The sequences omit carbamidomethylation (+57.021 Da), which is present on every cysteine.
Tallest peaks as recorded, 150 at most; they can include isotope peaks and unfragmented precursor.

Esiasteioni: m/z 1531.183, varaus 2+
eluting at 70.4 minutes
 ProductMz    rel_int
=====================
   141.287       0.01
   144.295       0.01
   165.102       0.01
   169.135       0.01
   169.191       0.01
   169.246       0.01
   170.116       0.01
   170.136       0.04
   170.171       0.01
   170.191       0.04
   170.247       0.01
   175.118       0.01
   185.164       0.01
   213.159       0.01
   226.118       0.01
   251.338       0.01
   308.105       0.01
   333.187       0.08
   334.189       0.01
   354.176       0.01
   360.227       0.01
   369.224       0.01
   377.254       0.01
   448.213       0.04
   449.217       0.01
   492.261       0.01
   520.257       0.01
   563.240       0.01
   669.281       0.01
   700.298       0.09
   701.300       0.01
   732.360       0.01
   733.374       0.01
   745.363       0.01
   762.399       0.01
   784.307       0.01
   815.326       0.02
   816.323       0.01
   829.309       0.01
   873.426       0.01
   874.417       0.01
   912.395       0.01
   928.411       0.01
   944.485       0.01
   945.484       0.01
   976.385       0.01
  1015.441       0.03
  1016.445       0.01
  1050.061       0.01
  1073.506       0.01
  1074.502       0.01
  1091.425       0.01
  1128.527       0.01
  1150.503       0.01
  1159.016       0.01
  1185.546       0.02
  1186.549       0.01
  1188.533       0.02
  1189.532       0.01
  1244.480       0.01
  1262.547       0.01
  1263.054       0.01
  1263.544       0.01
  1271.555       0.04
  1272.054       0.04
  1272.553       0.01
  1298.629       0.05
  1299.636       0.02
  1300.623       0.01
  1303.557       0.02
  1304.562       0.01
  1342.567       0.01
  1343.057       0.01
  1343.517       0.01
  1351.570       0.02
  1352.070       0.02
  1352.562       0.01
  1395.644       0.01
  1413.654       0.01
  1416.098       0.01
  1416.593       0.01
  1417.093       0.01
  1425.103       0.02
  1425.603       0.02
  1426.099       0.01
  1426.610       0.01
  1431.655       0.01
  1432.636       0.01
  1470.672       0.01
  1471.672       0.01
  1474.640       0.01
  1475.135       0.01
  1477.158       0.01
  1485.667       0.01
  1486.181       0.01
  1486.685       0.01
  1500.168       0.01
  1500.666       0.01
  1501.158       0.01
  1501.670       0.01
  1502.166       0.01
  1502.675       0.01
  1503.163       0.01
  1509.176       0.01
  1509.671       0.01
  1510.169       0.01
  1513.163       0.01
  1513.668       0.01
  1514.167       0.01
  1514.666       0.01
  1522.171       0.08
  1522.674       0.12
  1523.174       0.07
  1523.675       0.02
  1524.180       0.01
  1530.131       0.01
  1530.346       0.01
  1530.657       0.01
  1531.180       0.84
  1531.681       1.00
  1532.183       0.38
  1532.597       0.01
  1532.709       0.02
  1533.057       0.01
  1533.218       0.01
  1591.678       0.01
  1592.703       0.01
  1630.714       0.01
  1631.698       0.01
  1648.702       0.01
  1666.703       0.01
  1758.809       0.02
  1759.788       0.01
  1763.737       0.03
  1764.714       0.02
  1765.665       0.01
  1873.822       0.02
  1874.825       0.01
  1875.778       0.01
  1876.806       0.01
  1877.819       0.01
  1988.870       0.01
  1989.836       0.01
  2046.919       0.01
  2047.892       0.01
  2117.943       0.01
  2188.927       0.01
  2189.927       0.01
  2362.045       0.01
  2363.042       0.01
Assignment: LVFCPQQAEDDKCGDIGISIDHDDGTR
Reliability: almost certain
Chemical formula: C126H197N37O48S2
Calculated mass: 3060.3553 Da
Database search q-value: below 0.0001
Residues whose order the peaks leave open: P5-Q6, A8-E9, G25-T26
Peak annotations: 175.118 (y1 +R) | 333.187 (y3 +GT) | 448.213 (y4 +D) | 563.240 (y5 +D) | 700.298 (y6 +H) | 815.326 (y7 +D) | 928.411 (y8 +I) | 1015.441 (y9 +S) | 1128.527 (y10 +I) | 1185.546 (y11 +G) | 1298.629 (y12 +I) | 1413.654 (y13 +D) | 1470.672 (y14 +G) | 1630.714 (y15 +C) | 1758.809 (y16 +K) | 1873.822 (y17 +D) | 1988.870 (y18 +D) | 2188.927 (y20 +AE) | 1271.555 (y23++ +PQQ) | 1351.570 (y24++ +C) | 1425.103 (y25++ +F) | 1474.640 (y26++ +V) | 213.159 (b2 +LV) | 360.227 (b3 +F) | 520.257 (b4 +C) | 745.363 (b6 +PQ) | 873.426 (b7 +Q) | 1073.506 (b9 +AE) | 1188.533 (b10 +D) | 1303.557 (b11 +D) | 1431.655 (b12 +K) | 1591.678 (b13 +C) | 1648.702 (b14 +G) | 1763.737 (b15 +D) | 1876.806 (b16 +I) | 2046.919 (b18 +GI) | 2362.045 (b21 +SID) | 1395.644 (y13-H2O) | 1262.547 (y23-H2O++) | 1342.567 (y24-H2O++) | 1416.098 (y25-H2O++) | 1416.593 (y25-NH3++) | 185.164 (a2) | 492.261 (a4) | 1522.171 (prec-H2O++) | 1531.180 (prec++) | 226.118 (internal-PQ) | 308.105 (internal-FC) | 354.176 (internal-PQQ) | 669.281 (internal-PQQAED) | 334.189 (y3 M+1) | 449.217 (y4 M+1) | 701.300 (y6 M+1) | 816.323 (y7 M+1) | 1016.445 (y9 M+1) | 1074.502 (b9 M+1) | 1186.549 (y11 M+1) | 1189.532 (b10 M+1) | 1263.054 (y23-H2O++ M+1) | 1272.054 (y23++ M+1) | 1272.553 (y23++ M+2) | 1299.636 (y12 M+1) | 1304.562 (b11 M+1) | 1343.057 (y24-H2O++ M+1) | 1352.070 (y24++ M+1) | 1352.562 (y24++ M+2) | 1417.093 (y25-NH3++ M+1) | 1425.603 (y25++ M+1) | 1426.099 (y25++ M+2) | 1426.610 (y25++ M+3) | 1471.672 (y14 M+1) | 1475.135 (y26++ M+1) | 1522.674 (prec-H2O++ M+1) | 1523.174 (prec-H2O++ M+2) | 1523.675 (prec-H2O++ M+3) | 1531.681 (prec++ M+1) | 1532.183 (prec++ M+2) | 1874.825 (y17 M+1) | 1877.819 (b16 M+1) | 2189.927 (y20 M+1) | 2363.042 (b21 M+1)

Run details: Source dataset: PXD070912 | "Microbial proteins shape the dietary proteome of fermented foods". Sample conditions: material: tempeh; extract: SDS lysate, S-Trap tryptic peptides. The proteins had been digested by trypsin. Spectra were acquired by HCD fragmentation; the instrument was Orbitrap Exploris 480.